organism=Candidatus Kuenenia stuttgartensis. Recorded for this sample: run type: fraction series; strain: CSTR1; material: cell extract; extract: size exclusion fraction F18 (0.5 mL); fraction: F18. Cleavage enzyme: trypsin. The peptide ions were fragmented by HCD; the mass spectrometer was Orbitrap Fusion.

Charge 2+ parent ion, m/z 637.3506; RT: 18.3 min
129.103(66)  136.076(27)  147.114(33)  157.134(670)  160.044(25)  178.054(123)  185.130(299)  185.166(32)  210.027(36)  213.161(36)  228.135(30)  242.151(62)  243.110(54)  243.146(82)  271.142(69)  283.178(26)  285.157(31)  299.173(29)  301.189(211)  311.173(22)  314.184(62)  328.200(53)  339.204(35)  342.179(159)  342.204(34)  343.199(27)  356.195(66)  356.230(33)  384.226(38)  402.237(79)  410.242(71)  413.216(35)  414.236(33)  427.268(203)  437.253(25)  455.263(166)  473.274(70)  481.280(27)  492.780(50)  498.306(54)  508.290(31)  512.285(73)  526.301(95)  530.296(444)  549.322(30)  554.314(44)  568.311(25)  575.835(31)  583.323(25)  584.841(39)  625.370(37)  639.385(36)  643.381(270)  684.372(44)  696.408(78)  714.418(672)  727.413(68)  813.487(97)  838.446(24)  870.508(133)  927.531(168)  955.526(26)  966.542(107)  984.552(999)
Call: ALGGGVAIGAM(cam)TAK (very low)
Ion assignments:
y1: 147.114
b2: 185.130
b3: 242.151
b4: 299.173
b5: 356.195
b6: 455.263
b7: 526.301
b8: 639.385
b9: 696.408
y1-H2O: 129.103
y3-H2O: 301.189
b6-H2O: 437.253
b7-H2O: 508.290
a2: 157.134
a5: 328.200
a6: 427.268
a7: 498.306
int(LGG): 228.135
int(GGGV): 271.142
int(LGGG): 285.157